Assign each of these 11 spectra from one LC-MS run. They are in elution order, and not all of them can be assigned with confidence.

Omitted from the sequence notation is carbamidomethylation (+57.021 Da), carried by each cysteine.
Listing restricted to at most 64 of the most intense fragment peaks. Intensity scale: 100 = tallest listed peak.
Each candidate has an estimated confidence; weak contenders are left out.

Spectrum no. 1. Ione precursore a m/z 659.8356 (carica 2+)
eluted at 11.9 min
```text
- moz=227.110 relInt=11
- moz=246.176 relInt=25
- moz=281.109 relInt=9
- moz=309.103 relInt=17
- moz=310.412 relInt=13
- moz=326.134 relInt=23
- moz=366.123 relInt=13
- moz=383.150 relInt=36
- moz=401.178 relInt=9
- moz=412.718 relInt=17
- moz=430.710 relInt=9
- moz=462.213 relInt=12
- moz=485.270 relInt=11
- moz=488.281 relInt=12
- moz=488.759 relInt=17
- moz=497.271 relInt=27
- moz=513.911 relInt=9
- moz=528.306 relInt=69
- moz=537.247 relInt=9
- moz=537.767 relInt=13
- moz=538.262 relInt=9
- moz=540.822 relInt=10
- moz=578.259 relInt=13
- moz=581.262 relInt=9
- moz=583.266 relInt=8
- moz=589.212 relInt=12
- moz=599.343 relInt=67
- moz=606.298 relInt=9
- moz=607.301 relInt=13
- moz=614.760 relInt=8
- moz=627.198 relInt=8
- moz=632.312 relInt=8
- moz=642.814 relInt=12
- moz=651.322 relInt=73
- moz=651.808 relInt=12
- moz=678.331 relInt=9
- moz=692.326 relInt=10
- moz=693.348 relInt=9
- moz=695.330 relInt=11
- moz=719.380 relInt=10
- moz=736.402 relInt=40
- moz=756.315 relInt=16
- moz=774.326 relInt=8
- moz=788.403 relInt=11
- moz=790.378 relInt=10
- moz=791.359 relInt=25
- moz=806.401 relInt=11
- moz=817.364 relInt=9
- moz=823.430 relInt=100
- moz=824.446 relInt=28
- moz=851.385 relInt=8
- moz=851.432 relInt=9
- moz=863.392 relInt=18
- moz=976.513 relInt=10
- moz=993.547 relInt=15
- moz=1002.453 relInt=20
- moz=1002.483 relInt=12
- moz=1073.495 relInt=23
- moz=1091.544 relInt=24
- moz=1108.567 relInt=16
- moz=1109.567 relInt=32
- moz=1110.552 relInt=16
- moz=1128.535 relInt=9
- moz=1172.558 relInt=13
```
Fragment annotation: 246.176 (y2+ +VK); 528.306 (y5+ +PNA); 599.343 (y6+ +A); 736.402 (y7+ +H); 823.430 (y8+ +S); 993.547 (y10+ +GI); 497.271 (y10++); 1108.567 (y11+ +D); 326.134 (b3+ +N(-17.03)LD); 383.150 (b4+ +G); 583.266 (b6+ +IS); 791.359 (b8+ +HA); 1002.453 (b10+ +PN); 1073.495 (b11+ +A); 537.247 (b11++); 1172.558 (b12+ +V); 719.380 (y7-NH3+); 806.401 (y8-NH3+); 976.513 (y10-NH3+); 488.759 (y10-NH3++); 1091.544 (y11-NH3+); 309.103 (b3-NH3+); 366.123 (b4-NH3+); 774.326 (b8-NH3+); 578.259 (b12-NH3++); 651.322 (precursor-NH3++)
Plausible peptides:
* N(-17.03)LDGISHAPNAVK 75%
* something else 25%

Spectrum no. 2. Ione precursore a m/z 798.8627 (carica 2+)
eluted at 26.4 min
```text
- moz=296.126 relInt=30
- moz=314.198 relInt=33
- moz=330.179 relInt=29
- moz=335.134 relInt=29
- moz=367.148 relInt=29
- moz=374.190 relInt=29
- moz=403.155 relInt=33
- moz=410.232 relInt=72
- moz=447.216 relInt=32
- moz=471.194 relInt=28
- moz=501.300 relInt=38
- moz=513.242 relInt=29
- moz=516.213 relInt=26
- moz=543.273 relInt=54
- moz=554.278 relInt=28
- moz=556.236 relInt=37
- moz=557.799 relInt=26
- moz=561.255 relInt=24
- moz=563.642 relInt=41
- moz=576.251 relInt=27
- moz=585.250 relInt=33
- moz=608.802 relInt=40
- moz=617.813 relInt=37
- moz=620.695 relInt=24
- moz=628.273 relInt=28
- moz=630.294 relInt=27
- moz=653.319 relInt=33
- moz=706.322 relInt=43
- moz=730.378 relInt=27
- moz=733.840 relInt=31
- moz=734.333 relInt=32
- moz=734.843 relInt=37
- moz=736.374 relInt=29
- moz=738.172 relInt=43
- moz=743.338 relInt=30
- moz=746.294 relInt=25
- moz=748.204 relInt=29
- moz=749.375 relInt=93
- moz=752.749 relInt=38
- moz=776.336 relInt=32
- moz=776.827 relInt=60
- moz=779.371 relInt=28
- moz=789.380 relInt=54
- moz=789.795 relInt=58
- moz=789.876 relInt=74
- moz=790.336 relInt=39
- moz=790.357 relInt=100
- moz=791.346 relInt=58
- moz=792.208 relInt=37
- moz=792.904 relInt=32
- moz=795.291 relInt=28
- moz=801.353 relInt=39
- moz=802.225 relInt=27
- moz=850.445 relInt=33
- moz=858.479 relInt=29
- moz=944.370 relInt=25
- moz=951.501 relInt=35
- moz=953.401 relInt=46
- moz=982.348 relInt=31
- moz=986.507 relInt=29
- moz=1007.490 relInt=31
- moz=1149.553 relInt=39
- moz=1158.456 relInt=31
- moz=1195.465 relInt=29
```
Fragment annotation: 447.216 (y4+); 576.251 (y5+ +E); 790.357 (y7+ +VN(+0.98)); 953.401 (y8+ +Y); 585.250 (y10++ +DT); 543.273 (b5+); 410.232 (b4-H2O+); 789.380 (b7-H2O+); 789.876 (precursor-H2O++)
Plausible peptides:
* NLTVDTYVN(+0.98)ENGEK 45%
* something else 55%

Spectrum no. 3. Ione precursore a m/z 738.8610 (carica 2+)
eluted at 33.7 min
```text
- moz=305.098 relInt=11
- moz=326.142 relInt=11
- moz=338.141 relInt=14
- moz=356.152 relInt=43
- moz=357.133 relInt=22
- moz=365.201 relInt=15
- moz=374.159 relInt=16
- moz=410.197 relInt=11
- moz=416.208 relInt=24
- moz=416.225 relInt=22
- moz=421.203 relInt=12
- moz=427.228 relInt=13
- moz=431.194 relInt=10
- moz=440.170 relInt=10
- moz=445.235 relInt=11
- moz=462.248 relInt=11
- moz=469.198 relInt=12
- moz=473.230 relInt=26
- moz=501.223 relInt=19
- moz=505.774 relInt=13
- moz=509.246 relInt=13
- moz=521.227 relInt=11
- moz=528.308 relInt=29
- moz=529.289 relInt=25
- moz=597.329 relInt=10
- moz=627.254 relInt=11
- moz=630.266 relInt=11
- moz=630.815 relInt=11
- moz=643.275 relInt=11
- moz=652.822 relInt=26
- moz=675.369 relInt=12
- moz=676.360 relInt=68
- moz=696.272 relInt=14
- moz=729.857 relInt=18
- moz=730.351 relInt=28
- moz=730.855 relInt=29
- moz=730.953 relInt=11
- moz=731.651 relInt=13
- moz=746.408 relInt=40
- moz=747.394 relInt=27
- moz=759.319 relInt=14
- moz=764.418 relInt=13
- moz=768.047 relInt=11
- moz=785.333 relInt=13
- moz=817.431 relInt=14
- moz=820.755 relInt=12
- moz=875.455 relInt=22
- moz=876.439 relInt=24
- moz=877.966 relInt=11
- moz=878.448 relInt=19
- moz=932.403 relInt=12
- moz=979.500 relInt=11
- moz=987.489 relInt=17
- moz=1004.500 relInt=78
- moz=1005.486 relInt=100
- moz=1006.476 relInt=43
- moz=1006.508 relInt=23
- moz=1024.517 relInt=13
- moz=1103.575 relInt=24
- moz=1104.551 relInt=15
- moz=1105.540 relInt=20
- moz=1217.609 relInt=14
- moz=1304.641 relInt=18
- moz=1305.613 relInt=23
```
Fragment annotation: 528.308 (y5+); 675.369 (y6+ +F); 746.408 (y7+ +A); 875.455 (y8+ +E); 1004.500 (y9+ +E); 1103.575 (y10+ +V); 1217.609 (y11+ +N); 1304.641 (y12+ +S); 652.822 (y12++); 374.159 (b4+); 473.230 (b5+ +V); 365.201 (y7-NH3++); 356.152 (b4-H2O+); 357.133 (b4-NH3+); 785.333 (b8-NH3+); 932.403 (b9-NH3+); 445.235 (a5+); 729.857 (precursor-H2O++); 730.351 (precursor-NH3++); 730.855 (precursor-NH3++ isotope)
Plausible peptides:
* TASNVEEAFINT(-18.01)AK 35%
* something else 65%

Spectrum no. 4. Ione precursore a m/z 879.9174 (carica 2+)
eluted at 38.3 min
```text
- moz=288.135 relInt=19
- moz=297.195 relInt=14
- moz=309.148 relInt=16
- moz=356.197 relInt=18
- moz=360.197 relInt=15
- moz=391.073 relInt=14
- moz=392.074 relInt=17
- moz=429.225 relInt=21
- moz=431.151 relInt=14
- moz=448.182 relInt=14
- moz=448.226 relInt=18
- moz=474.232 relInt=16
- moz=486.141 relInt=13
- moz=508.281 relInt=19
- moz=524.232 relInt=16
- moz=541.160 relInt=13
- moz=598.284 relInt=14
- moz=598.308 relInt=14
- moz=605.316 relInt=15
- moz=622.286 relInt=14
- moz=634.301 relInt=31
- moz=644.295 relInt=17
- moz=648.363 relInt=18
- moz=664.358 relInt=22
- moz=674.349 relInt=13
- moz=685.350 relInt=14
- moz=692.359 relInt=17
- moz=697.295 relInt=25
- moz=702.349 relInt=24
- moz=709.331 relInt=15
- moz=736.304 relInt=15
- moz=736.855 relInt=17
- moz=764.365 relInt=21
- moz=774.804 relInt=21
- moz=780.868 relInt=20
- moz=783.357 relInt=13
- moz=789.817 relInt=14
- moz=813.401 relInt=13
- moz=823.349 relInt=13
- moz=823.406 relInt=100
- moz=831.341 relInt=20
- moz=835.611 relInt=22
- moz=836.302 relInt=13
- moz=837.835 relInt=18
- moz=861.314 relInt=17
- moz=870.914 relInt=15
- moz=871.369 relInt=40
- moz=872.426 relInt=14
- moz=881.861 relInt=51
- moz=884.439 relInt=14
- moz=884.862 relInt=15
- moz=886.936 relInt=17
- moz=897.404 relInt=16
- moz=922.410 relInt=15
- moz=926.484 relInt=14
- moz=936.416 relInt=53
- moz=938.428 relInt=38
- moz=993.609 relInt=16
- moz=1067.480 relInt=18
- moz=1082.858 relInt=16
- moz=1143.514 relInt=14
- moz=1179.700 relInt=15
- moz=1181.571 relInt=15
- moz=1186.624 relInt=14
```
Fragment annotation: 360.197 (y3+ +ANR); 598.308 (y5+ +TH); 823.406 (y7+ +PQ); 938.428 (y8+ +D); 1067.480 (y9+ +E); 634.301 (y11++ +SL); 692.359 (b7+); 936.416 (b9+ +ED); 709.331 (y6-NH3+); 474.232 (b5-H2O+); 674.349 (b7-H2O+); 1143.514 (b11-H2O+); 664.358 (a7+); 870.914 (precursor-H2O++)
Plausible peptides:
* LSSGFSLEDPQTHANR 80%
* something else 20%

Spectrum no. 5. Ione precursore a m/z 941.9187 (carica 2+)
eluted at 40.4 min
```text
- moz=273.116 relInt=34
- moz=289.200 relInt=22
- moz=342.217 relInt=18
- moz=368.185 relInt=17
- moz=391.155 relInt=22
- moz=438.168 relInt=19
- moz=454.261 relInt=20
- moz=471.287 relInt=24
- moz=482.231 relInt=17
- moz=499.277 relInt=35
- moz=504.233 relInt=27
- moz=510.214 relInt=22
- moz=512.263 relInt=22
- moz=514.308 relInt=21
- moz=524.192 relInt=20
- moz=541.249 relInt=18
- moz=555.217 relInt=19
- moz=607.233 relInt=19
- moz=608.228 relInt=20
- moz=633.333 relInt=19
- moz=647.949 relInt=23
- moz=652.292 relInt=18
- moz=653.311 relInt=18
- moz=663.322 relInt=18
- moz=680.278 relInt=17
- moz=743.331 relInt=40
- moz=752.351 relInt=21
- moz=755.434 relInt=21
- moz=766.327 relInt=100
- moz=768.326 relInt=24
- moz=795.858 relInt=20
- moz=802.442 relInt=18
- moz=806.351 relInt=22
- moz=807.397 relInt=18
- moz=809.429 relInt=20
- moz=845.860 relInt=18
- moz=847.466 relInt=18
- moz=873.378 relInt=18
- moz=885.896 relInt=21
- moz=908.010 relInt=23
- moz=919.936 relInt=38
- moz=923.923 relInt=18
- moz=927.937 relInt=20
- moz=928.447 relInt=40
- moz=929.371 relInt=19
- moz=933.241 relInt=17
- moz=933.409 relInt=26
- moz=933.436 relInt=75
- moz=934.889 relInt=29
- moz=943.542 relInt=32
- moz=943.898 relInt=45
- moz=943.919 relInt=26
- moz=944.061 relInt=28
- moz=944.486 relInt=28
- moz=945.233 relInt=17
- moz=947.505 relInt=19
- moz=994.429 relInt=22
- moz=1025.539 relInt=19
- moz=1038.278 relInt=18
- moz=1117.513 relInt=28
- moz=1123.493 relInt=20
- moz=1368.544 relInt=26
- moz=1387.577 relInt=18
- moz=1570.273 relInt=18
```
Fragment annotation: none made
Plausible peptides: unassigned

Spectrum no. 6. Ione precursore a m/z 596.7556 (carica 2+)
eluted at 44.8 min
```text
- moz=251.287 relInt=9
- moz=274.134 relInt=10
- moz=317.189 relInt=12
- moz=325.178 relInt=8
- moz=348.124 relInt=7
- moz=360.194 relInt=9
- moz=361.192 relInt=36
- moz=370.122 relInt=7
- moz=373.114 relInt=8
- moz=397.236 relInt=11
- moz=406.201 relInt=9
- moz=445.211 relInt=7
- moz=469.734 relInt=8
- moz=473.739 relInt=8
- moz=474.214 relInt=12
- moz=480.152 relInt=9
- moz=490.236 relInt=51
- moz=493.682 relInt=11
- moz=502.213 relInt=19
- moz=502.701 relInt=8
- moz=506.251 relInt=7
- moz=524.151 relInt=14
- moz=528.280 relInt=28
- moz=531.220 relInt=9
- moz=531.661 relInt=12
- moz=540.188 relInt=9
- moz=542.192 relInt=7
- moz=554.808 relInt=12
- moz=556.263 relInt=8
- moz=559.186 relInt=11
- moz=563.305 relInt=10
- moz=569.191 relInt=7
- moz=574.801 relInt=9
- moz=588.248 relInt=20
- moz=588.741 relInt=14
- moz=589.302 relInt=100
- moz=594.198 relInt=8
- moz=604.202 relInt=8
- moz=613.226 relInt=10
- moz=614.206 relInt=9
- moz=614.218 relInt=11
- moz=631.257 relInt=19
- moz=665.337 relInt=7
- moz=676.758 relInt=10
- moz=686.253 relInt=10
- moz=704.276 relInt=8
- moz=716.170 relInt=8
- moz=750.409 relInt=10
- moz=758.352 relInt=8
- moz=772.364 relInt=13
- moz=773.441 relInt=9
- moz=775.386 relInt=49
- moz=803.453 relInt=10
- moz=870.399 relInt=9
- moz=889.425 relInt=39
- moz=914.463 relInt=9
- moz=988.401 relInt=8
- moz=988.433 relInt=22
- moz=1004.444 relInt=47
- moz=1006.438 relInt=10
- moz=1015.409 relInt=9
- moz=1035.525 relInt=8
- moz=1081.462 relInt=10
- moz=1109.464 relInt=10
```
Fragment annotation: 361.192 (y2+ +WR); 490.236 (y3+ +E); 589.302 (y4+ +V); 775.386 (y5+ +W); 889.425 (y6+ +N); 445.211 (y6++); 1004.444 (y7+ +N(+0.98)); 604.202 (b5+); 758.352 (y5-NH3+); 686.253 (b6-NH3+); 588.248 (precursor-NH3++)
Plausible peptides:
* GMN(+0.98)NWVEWR 98%
Modifications: deamidation on N3 | Molecular formula: C53H73N15O15S | Calculated monoisotopic mass: 1191.5131 Da | Precursor error: -13.8 ppm | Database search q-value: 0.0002 | Order not shown by the fragments: G1-M2, W8-R9

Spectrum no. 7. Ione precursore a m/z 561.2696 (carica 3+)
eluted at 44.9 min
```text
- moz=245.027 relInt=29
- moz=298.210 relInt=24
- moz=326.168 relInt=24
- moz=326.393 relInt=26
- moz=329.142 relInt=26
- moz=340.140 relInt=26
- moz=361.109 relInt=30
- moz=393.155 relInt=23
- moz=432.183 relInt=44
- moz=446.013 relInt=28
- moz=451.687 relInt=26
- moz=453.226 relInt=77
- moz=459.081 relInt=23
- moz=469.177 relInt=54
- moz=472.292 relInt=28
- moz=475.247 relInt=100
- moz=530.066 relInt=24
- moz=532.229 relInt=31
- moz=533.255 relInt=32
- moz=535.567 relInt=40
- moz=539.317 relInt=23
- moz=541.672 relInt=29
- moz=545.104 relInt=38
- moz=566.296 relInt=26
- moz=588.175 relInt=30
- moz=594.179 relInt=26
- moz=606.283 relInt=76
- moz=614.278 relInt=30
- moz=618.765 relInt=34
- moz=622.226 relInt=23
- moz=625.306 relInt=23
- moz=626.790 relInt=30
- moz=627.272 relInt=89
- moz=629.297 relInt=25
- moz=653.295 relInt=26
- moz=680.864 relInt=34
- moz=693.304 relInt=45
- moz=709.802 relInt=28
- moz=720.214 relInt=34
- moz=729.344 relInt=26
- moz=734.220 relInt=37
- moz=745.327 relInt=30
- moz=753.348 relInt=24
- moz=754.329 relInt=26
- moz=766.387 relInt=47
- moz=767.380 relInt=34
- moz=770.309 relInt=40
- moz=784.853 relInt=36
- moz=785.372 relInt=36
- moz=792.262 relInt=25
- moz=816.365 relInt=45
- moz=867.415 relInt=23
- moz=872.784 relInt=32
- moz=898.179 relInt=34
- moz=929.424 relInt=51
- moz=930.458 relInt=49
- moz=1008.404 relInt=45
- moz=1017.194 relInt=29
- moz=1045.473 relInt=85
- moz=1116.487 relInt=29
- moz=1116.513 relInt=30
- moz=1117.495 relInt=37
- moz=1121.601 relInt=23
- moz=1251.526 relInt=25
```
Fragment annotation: 475.247 (y4+); 606.283 (y5+ +M); 753.348 (y6+ +F); 1045.473 (y8+ +EY); 1116.513 (y9+ +A); 627.272 (y10++ +H); 784.853 (y13++ +ALM); 298.210 (b3+ +LAL); 766.387 (b7+); 618.765 (y10-NH3++); 709.802 (b12-H2O++); 329.142 (internal NN(+0.98)V); 340.140 (internal MHA); 393.155 (internal FMN); 453.226 (internal ALMH)
Plausible peptides:
* LALMHAEYFMNN(+0.98)VK 50%
* LALMHAEYFMN(+0.98)NVK 45%

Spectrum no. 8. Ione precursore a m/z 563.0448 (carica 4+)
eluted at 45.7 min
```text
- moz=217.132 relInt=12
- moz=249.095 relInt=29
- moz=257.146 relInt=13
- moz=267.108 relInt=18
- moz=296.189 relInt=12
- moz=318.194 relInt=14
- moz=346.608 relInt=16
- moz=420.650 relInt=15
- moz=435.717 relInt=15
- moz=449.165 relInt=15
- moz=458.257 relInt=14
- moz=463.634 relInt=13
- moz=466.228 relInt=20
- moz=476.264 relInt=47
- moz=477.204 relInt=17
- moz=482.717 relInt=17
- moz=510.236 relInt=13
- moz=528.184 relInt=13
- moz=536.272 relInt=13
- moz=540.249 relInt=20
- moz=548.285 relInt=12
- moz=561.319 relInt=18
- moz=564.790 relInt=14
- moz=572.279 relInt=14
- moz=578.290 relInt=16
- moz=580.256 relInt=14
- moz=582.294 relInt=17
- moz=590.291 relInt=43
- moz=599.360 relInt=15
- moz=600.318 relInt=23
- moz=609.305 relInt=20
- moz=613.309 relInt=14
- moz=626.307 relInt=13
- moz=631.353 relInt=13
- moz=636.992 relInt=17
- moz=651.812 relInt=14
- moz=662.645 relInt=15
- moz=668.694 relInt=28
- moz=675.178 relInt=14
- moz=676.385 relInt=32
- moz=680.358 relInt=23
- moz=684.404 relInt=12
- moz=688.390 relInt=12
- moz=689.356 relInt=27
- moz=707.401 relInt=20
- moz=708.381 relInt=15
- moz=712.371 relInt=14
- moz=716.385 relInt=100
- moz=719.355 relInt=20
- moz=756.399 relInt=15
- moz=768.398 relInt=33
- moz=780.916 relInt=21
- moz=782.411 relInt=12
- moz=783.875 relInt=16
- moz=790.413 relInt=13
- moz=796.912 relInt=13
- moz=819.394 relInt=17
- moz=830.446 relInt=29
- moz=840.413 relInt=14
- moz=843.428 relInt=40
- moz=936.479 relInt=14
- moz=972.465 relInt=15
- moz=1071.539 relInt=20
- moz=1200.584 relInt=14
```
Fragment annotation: 476.264 (y4+); 676.385 (y6+ +SL); 716.385 (y12++); 780.916 (y13++ +E); 830.446 (y14++ +V); 680.358 (y17+++ +LEH); 590.291 (b5+); 689.356 (b6+ +V); 458.257 (y4-H2O+); 707.401 (y12-H2O++); 572.279 (b5-H2O+); 296.189 (a3+); 756.399 (internal PLRPYE)
Plausible peptides:
* (-18.01)-EVLEHVEPLRPYESLDTLK 40%
* something else 60%

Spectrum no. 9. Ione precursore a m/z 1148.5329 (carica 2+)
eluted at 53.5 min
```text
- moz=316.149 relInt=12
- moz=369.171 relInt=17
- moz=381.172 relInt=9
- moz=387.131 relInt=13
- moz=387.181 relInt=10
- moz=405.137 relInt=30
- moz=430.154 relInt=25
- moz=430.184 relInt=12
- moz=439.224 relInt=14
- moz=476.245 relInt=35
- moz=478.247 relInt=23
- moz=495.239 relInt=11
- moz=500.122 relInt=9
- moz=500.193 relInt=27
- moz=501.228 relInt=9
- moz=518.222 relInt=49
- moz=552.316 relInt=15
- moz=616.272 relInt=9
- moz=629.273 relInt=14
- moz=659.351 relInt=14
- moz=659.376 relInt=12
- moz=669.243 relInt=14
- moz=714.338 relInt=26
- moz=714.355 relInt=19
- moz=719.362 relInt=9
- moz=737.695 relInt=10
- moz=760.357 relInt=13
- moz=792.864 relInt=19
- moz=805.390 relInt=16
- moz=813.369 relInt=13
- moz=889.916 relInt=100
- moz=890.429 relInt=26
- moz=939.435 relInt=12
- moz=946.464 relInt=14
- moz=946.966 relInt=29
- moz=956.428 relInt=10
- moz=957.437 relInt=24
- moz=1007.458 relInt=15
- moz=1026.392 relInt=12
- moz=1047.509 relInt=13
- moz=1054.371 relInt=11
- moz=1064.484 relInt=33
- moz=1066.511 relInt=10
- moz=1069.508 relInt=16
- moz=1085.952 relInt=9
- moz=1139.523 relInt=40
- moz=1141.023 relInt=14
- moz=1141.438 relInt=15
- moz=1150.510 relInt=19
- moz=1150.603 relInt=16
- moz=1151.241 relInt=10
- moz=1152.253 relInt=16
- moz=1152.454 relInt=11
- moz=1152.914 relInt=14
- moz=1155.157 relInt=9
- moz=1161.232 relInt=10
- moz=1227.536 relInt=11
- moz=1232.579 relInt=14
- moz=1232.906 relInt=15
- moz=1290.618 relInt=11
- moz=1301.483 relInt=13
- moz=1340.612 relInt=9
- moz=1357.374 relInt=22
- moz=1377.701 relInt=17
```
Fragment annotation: 476.245 (y4+); 805.390 (y7+ +SLE); 1007.458 (y9+ +SD); 1064.484 (y10+ +G); 1227.536 (y11+ +Y); 1340.612 (y12+ +L); 889.916 (y16++); 946.464 (y17++ +L); 1047.509 (y19++ +DS); 405.137 (b4+); 518.222 (b5+ +L); 714.355 (b7+ +PV); 956.428 (b9+ +NQ); 1069.508 (b10+ +L); 1232.579 (b11+ +Y); 387.131 (b4-H2O+); 939.435 (b9-NH3+); 1139.523 (precursor-H2O++); 316.149 (internal DSL); 439.224 (internal PVNQ); 946.966 (y17++ isotope)
Plausible peptides:
* AMDSLPVNQLYGSDSLETAER 99%
Modifications: none | Molecular formula: C96H154N26O37S | Calculated monoisotopic mass: 2295.0689 Da | Precursor error: -7.7 ppm | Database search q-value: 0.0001 | Order not shown by the fragments: A1-M2, D3-S4, P6-V7, N8-Q9, S13-D14, S15-E17, T18-R21

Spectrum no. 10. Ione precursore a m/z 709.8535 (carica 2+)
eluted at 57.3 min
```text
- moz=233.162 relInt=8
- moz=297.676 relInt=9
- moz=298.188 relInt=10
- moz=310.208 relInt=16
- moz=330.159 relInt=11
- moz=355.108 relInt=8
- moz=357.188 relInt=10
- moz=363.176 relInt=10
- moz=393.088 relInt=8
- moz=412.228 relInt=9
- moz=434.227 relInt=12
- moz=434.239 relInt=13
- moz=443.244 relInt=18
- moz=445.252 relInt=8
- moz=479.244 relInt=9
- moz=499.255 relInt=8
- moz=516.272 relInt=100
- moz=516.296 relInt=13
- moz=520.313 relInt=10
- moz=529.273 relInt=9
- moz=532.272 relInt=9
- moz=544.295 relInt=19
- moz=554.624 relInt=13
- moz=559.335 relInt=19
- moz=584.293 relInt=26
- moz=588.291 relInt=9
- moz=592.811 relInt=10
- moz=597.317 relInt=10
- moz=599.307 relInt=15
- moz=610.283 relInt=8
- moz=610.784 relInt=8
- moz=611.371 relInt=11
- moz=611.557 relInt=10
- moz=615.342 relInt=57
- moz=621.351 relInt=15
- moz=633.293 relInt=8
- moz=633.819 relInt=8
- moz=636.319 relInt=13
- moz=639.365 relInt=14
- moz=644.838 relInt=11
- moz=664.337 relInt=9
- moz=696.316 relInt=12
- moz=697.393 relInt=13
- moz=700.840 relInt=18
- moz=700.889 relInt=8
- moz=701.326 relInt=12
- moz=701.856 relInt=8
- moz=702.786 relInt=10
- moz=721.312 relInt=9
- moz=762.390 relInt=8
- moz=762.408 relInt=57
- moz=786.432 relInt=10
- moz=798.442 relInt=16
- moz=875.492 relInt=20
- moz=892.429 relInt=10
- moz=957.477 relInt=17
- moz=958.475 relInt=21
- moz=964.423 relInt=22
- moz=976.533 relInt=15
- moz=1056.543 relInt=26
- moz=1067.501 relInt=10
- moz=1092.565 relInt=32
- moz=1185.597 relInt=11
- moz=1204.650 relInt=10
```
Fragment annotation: 559.335 (y5+); 957.477 (y8+ +CTH); 479.244 (y8++); 1056.543 (y9+ +V); 592.811 (y10++ +Q); 636.319 (y11++ +S); 584.293 (y10-NH3++); 700.840 (precursor-H2O++)
Plausible peptides:
* FSQVCTHLDALK 75%
* something else 25%

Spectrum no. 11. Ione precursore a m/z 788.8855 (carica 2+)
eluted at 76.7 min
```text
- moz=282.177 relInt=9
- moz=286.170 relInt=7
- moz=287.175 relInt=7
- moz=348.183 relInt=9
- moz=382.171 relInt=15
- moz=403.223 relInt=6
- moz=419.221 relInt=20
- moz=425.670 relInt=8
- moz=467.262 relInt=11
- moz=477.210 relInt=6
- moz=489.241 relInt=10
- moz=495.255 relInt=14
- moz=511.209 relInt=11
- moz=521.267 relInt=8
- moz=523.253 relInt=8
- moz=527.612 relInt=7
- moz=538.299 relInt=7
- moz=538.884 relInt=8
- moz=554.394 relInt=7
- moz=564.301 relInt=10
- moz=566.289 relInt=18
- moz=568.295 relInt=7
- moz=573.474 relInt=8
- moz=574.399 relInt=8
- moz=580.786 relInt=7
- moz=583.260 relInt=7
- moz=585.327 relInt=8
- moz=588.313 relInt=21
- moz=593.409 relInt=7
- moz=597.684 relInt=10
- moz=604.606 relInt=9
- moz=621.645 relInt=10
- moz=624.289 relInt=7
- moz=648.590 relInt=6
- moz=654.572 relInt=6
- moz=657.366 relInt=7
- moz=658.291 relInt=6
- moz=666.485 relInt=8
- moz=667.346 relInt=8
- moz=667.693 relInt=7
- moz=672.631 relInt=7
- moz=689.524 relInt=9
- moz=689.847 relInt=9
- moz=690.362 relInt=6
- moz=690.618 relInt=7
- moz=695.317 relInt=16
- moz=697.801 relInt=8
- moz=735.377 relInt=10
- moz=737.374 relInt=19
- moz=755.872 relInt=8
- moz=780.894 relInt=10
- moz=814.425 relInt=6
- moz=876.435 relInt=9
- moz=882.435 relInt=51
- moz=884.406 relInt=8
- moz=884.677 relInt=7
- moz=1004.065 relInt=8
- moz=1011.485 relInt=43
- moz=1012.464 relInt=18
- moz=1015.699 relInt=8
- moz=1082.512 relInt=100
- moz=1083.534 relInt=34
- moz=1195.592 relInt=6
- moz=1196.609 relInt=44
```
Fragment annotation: 489.241 (y4+); 588.313 (y5+ +V); 735.377 (y6+ +F); 882.435 (y7+ +F); 1011.485 (y8+ +E); 1082.512 (y9+ +A); 1195.592 (y10+ +L); 382.171 (b3+ +AFY); 495.255 (b4+ +L); 566.289 (b5+ +A); 467.262 (a4+); 538.299 (a5+)
Plausible peptides:
* AFYLAEFFVNEAR 99%
Modifications: none | Molecular formula: C76H105N17O20 | Calculated monoisotopic mass: 1575.7722 Da | Precursor error: -10.0 ppm | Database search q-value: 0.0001 | Order not shown by the fragments: A1-Y3, N10-R13

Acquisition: Experimental condition: organism: Macaca fascicularis; material: sperm. The enzyme used for digestion was trypsin. Tandem mass spectra were obtained on timsTOF Pro.